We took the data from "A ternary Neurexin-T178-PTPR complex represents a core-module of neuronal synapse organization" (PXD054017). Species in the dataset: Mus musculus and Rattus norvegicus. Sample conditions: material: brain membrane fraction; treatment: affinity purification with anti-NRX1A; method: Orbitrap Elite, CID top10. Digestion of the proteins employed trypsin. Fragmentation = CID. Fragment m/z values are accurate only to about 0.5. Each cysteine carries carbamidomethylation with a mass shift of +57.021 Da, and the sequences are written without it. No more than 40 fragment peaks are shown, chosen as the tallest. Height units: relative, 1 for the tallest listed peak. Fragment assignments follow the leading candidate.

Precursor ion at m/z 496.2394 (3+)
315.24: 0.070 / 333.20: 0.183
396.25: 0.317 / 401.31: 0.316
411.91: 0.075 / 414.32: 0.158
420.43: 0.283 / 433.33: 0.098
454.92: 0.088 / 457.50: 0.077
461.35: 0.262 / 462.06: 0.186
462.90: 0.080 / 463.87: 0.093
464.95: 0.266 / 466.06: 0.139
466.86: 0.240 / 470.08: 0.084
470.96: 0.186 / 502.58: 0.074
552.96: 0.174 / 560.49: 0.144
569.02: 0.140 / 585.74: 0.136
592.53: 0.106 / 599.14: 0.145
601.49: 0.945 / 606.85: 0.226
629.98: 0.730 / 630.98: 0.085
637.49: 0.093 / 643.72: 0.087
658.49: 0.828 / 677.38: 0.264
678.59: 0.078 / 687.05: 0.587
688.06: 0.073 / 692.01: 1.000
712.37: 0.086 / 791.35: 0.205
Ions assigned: 333.20 is y2 +WK | 462.06 is y3 +E | 599.14 is y4 +H | 712.37 is y5 +L | 502.58 is y7^2+ +YQ | 552.96 is y8^2+ +T | 601.49 is y9^2+ +P | 401.31 is y9^3+ | 629.98 is y10^2+ +G | 658.49 is y11^2+ +G | 687.05 is y12^2+ +G | 420.43 is y10^3+ or y6^2+
Proposed peptide: NGGGPTYQLHEWK (99%)
Elemental formula: C67H95N19O20
Calculated monoisotopic mass: 1485.7001 Da
Precursor mass error: -2.5 ppm
Share of listed intensity explained: 48%
Cleavages seen: 10 of 12
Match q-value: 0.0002
Residues the ladder does not order: Y7-Q8, W12-K13